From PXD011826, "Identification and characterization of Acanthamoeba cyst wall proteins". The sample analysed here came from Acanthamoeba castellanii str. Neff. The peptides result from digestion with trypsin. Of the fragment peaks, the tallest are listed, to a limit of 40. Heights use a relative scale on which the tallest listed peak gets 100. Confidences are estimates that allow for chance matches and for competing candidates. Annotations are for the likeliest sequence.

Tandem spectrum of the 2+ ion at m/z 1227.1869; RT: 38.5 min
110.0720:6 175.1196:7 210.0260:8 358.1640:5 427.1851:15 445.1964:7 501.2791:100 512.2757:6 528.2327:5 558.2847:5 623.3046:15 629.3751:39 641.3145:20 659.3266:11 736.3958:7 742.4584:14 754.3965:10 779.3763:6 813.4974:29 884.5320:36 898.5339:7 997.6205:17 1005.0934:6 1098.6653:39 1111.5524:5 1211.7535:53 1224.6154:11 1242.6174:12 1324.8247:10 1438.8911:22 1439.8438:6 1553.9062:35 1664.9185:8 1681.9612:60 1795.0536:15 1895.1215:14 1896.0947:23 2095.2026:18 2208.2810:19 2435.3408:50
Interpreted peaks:
175.1196  y1
501.2791  y4
629.3751  y5
742.4584  y6
813.4974  y7
884.5320  y8
997.6205  y9
1098.6653  y10
1211.7535  y11
1324.8247  y12
1438.8911  y13
1553.9062  y14
1681.9612  y15
1795.0536  y16
1896.0947  y17
1005.0934  y18++
358.1640  b3
445.1964  b4
558.2847  b5
659.3266  b6
1242.6174  b11
427.1851  b4-H2O
641.3145  b6-H2O
754.3965  b7-H2O
1224.6154  b11-H2O
Suggested sequence: EDISLTIQDNILTLAALKPQTR
Confidence: confident, 99%
Mods: none
Chemical formula: C107H185N29O36
Calculated monoisotopic mass: 2452.3537 Da
Bond coverage: 17 of 21
Protein: Hsp20/alpha crystallin superfamily protein (ACA1_209250, L8GZP5)
Residues: 295-316
Taxon: Acanthamoeba castellanii
Residues whose order the peaks leave open: E1-I3, P19-T21